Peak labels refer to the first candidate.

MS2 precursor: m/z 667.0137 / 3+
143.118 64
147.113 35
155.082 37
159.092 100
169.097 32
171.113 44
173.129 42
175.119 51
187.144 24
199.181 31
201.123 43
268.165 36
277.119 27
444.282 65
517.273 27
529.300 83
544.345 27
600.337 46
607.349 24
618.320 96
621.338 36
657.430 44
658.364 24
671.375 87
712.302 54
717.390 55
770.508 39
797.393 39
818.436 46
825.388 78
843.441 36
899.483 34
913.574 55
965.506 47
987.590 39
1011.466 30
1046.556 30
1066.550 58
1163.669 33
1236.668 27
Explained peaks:
143.12,a2
147.11,y1
171.11,b2
529.30,y5
600.34,y6
671.38,y7
899.48,y9
1046.56,y10
Possible peptides: {"GLNYYTGAIFEVAAPEGVK": "good, 90%"}
Mods: none; Matched intensity: 23%; Backbone bonds with an ion: 7 of 18; Source protein: Histidine--tRNA ligase (hisS, A0ABY0U994); Order not shown by the fragments: G1-L2, N3-I9, E11-V12, P15-V18

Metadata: Sampled organism(s): Maribacter sp. MAR_2009_72. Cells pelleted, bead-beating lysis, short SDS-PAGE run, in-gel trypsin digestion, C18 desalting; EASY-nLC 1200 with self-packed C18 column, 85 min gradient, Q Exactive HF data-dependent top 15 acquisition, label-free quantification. The sample: strain: MAR_2009_72 (DSM 29384); material: cells; medium: HaHa_100V with 0.3 g/L casamino acids; treatment: galactose; dose: 2 g/L; time: harvest at OD600 0.25. Cleavage enzyme: trypsin. The mass spectrometer used was Q Exactive HF, with HCD as the fragmentation method.